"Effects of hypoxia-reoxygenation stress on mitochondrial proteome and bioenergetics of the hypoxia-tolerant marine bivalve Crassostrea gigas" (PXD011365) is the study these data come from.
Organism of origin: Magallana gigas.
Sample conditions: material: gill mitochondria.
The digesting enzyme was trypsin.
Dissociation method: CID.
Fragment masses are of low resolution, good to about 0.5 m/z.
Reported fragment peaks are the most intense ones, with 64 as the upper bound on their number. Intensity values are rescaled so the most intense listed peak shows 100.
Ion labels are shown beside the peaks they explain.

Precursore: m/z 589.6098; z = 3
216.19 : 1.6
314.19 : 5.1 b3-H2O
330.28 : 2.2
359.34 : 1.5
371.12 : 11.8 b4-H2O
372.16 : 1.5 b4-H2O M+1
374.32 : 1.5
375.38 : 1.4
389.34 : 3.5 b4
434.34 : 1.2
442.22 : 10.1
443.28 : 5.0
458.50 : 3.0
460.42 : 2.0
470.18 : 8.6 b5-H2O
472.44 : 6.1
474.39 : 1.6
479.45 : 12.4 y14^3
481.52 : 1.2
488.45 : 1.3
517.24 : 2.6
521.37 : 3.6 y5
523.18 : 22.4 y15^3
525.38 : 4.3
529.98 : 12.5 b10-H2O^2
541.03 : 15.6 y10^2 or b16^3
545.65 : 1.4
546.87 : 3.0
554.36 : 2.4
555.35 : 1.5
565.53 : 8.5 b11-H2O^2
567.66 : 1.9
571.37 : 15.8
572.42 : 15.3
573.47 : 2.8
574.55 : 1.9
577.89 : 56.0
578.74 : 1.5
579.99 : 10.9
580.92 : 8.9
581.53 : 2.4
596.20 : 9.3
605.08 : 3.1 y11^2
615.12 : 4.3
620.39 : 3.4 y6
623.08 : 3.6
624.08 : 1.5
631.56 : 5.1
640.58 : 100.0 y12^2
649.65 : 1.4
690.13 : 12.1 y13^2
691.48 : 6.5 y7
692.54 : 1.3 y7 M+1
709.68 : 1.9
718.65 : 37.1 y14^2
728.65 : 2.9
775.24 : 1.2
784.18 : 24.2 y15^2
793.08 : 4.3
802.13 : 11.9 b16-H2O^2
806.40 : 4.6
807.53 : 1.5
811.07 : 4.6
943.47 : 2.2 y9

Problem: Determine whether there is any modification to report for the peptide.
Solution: None to report.

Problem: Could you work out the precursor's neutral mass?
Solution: First m/z − 1.00728, then × 3: 1765.808 Da.

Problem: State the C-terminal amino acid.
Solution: That is lysine (K).

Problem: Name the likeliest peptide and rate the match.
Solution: EAMGVAQHHDAVSGTEK (99%)

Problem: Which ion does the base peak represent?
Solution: Assignment for m/z 640.58: y12^2, i.e. the last 12 residues (AQHHDAVSGTEK), charge 2+.

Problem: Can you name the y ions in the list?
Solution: y5, y6, y7, y9, y11, y12, y13, y14 and y15.

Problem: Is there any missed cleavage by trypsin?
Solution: None.

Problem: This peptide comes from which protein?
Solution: Alpha-mannosidase (A0A8W8ILW0), residues 419 to 435 (other genes whose proteins hold it: 1).